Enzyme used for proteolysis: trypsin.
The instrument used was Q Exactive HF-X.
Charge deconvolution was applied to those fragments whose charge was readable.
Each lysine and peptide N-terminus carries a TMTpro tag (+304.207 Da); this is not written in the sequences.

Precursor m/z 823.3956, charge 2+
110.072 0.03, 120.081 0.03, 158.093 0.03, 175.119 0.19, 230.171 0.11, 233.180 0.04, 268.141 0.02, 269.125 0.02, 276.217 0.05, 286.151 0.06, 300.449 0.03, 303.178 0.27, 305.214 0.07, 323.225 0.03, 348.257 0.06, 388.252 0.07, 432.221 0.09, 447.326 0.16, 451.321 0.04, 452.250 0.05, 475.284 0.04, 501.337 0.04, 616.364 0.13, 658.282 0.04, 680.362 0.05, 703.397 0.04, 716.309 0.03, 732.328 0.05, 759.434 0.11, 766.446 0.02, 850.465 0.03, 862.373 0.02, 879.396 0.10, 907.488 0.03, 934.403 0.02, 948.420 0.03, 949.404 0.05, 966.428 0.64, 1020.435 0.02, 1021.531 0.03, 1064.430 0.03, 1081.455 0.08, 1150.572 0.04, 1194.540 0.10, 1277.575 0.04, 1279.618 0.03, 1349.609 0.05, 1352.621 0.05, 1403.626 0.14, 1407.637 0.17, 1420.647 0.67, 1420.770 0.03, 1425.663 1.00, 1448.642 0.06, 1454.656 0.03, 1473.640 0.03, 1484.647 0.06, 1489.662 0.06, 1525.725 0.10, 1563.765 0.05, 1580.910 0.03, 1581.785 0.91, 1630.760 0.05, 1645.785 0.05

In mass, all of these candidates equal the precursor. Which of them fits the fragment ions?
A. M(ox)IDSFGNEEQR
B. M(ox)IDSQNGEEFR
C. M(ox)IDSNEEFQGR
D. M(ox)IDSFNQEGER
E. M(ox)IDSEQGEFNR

The answer is A. b and y ion matches: 10 for A, 7 for B, 7 for C, 8 for D and 7 for E.

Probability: 99%
Marked peaks:
966.43: y8
303.18: y2
175.12: y1
616.36: b3-CH4SO
879.40: y7
1194.54: y10
432.22: y3
1081.46: y9
305.21: intact tag
286.15: y2-NH3
1645.79: parent
452.25: b1
732.33: y6
949.40: y8-NH3
680.36: b3
658.28: y5-NH3
1150.57: b8-CH4SO
501.34: b2-CH4SO
703.40: b4-CH4SO
120.08: immonium F
158.09: y1-NH3
1279.62: b9-CH4SO
1064.43: y9-NH3
1021.53: b7-CH4SO
907.49: b6-CH4SO
850.47: b5-CH4SO
948.42: y8-H2O
1454.66: b10-NH3
862.37: y7-NH3